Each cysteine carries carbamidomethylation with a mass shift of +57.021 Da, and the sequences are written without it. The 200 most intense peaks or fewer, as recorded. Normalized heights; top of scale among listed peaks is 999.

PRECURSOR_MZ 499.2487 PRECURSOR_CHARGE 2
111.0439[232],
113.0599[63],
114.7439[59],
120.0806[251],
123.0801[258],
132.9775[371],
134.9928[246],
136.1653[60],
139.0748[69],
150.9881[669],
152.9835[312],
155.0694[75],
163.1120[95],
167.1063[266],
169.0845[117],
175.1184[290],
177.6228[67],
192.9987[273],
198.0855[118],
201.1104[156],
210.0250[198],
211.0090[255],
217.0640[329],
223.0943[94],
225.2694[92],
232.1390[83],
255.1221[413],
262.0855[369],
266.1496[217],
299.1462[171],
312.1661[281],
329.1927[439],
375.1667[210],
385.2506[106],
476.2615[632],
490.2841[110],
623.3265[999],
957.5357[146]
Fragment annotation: y1+ at 175.1184 | y2+ at 232.1390 | y3+ at 329.1927 | y4+ at 476.2615 | y5+ at 623.3265 | y5++ at 312.1661 | b2+ at 262.0855 | b3+ at 375.1667 | b2-CH4SO+ at 198.0855 | imm F at 120.0806
Proposed peptide: M(ox)NLFFPGR
Estimated confidence: 0.99
Mods: oxidation on M1 | Chemical formula: C46H68N12O11S | Monoisotopic mass: 996.4851 Da | Error: -2.3 ppm | Bonds covered: 6 of 7 | Source protein: Uncharacterized protein (sek0026, Q8GAA4) | Protein positions: 81-88 | Measured neutral mass: 996.483 Da | Residues whose order the peaks leave open: M1-N2

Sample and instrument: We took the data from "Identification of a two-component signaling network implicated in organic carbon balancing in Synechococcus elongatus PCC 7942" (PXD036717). The biological source of the sample is Synechococcus elongatus PCC 7942 = FACHB-805. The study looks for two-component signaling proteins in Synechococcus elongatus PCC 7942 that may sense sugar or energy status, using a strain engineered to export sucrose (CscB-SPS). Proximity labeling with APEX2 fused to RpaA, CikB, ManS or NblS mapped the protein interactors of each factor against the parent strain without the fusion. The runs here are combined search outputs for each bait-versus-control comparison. Sample details: strain: PCC 7942; material: cells; genotype: sucrose export strain (CscB-SPS); extract: streptavidin-enriched biotinylated proteins; comparison: ManS-APEX2 bait versus parent strain without fusion. Cleaved with trypsin. The mass spectrometer used for acquisition was Q Exactive. Multiply charged fragments may be listed at their singly charged m/z, since the data were charge-deconvoluted.